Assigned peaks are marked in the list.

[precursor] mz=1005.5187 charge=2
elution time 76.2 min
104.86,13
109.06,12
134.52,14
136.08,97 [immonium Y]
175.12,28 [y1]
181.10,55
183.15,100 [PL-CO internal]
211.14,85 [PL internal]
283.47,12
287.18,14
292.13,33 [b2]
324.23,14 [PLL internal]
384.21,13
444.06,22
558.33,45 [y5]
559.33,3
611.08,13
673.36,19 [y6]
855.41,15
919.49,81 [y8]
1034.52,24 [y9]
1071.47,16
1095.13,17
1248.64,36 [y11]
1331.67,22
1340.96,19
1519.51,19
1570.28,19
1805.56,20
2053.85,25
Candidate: YQPLLM[Oxidation]TLDFVDVNGIR
Reliability: probable
Formula: C91H144N22O27S
Mass error: -3.2 ppm
Matched intensity: 62%
Cleavages seen: 7 of 16
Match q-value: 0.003
Order taken from the database: Y1-Q2, P3-M6, T7-L8, F10-V11, V13-I16

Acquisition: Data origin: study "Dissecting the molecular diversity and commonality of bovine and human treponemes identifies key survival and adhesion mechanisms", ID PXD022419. Conditions of this sample: material: cell pellet. The sample was digested using trypsin. Mass spectrometer used: Q Exactive.